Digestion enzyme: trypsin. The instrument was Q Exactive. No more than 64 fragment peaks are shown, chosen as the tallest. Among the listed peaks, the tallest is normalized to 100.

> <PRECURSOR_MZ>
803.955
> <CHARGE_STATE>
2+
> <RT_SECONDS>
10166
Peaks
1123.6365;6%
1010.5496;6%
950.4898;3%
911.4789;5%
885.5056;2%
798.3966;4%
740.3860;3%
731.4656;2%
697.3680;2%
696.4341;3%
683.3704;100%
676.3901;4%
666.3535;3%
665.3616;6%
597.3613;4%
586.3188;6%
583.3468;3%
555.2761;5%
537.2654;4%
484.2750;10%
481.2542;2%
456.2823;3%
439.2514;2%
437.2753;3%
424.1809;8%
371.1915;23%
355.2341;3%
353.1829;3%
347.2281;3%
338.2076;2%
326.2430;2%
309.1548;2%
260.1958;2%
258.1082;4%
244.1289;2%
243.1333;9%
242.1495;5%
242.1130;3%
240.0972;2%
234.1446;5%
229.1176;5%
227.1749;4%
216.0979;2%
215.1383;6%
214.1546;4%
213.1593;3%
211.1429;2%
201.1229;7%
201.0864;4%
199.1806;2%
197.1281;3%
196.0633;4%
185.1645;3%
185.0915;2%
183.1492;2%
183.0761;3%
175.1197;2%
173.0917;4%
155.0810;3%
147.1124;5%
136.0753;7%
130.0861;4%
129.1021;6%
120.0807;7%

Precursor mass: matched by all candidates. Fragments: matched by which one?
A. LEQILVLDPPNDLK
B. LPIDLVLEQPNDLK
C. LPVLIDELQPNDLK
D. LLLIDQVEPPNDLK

Choice A, LEQILVLDPPNDLK.

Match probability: 0.99
Matched peaks:
  147.11 y1 +K
  260.20 y2 +L
  586.32 y5 +PND
  683.37 y6 +P
  798.40 y7 +D
  911.48 y8 +L
  1010.55 y9 +V
  1123.64 y10 +L
  243.13 b2 +LE
  371.19 b3 +Q
  484.28 b4 +I
  597.36 b5 +L
  696.43 b6 +V
  129.10 y1-H2O
  130.09 y1-NH3
  665.36 y6-H2O
  353.18 b3-H2O
  215.14 a2
  456.28 a4
  185.16 int. LV-CO
  199.18 int. IL-CO
  201.12 int. LD-CO
  213.16 int. LV
  214.15 int. QI-CO
  227.17 int. IL
  229.12 int. LD
  240.10 int. EQ-H2O
  242.15 int. QI
  258.11 int. EQ
  309.15 int. PPN
  326.24 int. ILV
  355.23 int. QIL
  424.18 int. DPPN
  537.27 int. PPNDL